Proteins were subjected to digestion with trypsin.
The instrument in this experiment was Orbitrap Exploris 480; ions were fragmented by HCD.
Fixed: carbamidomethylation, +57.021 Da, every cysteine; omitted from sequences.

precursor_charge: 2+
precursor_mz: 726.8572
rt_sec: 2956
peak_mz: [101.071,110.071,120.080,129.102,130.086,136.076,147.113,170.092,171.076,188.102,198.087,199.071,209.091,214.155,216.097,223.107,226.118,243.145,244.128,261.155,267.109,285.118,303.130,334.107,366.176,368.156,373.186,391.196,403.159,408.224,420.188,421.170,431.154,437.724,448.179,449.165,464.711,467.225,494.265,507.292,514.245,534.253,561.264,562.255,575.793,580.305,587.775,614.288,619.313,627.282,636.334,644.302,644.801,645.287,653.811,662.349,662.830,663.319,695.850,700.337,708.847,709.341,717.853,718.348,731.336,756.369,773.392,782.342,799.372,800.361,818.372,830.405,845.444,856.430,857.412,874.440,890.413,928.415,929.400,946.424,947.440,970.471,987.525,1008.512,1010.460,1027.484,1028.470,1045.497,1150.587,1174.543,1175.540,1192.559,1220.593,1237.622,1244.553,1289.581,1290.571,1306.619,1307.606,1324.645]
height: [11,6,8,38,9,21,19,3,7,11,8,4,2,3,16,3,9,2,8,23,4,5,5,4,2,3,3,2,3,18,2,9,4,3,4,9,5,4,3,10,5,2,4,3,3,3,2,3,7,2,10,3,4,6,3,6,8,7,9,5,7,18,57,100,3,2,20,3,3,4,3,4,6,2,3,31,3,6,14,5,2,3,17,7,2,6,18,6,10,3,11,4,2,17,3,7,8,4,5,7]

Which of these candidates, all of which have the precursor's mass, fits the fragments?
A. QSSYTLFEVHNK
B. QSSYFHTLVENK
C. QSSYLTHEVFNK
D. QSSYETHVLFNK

Answer: C
Per candidate, the matched b and y ions number 16 for A, 15 for B, 22 for C and 17 for D.

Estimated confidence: secure, 99%
Peaks accounted for: 718.348 precursor-NH3++, 717.853 precursor-H2O++, 129.102 y1-H2O+, 874.440 y7+, 261.155 y2+, 136.076 immonium Y, 773.392 y6+, 147.113 y1+, 1028.470 b9-NH3+, 408.224 y3+, 987.525 y8+, 1237.622 y10+, 216.097 b2+, 929.400 b8-NH3+, 101.071 a1+, 1175.540 b10-NH3+, 188.102 a2+, 1150.587 y9+, 636.334 y5+, 507.292 y4+, 449.165 b4-NH3+, 130.086 y1-NH3+, 198.087 b2-H2O+, 244.128 y2-NH3+, 120.080 immonium F, 662.830 y11++, 619.313 y10++, 1289.581 b11-NH3+, 1324.645 y11+, 110.071 immonium H, 645.287 b11-NH3++, 1027.484 b9-H2O+, 928.415 b8-H2O+, 1045.497 b9+, 285.118 b3-H2O+, 464.711 b8-H2O++, 514.245 b9-H2O++, 303.130 b3+, 946.424 b8+, 1192.559 b10+, 448.179 b4-H2O+, 644.801 b11-H2O++, 561.264 b5-H2O+, 800.361 b7-NH3+, 199.071 b2-NH3+, 267.109 HE internal, 467.225 THEV internal, 562.255 b5-NH3+, 1174.543 b10-H2O+, 575.793 y9++, 368.156 THE internal, 653.811 b11++, 494.265 y8++, 437.724 y7++, 857.412 y7-NH3+, 799.372 b7-H2O+, 1220.593 y10-NH3+, 391.196 y3-NH3+, 756.369 y6-NH3+, 856.430 y7-H2O+, 366.176 HEV internal, 243.145 y2-H2O+, 587.775 b10-H2O++